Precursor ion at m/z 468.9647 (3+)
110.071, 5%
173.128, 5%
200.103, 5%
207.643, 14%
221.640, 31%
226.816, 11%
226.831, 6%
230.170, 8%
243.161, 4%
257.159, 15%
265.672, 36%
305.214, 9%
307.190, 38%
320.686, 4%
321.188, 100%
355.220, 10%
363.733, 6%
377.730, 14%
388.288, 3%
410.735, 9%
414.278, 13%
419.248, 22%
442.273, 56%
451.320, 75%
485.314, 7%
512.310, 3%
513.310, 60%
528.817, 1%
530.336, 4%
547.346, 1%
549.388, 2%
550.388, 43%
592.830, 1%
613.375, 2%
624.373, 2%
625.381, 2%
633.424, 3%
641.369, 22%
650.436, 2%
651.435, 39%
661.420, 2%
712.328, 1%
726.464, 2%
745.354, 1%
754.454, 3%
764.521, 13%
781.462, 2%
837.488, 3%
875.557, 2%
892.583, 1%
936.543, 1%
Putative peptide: (+304.21)-HAQLTVK(+304.21) [99%]
Formula: C51[13C]14H111N13[15N]4O16
Calculated monoisotopic mass: 1403.8746 Da
Bond coverage: 6 of 6
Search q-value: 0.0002
Measured neutral mass: 1403.872 Da
Peaks accounted for: y1 (451.320); y2 (550.388); y3 (651.435); y4 (764.521); y5 (892.583); b1 (442.273); b1++ (221.640); b2 (513.310); b2++ (257.159); b3 (641.369); b3++ (321.188); b4 (754.454); b4++ (377.730); y3-H2O (633.424); y5-NH3 (875.557); b5-H2O (837.488); b5-H2O++ (419.248); a1 (414.278); a2 (485.314); a3 (613.375); internal AQ (200.103); imm. H (110.071); intact tag (305.214)

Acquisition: Proteins were cut into peptides with trypsin. Measurements were performed with Orbitrap Fusion Lumos as the instrument.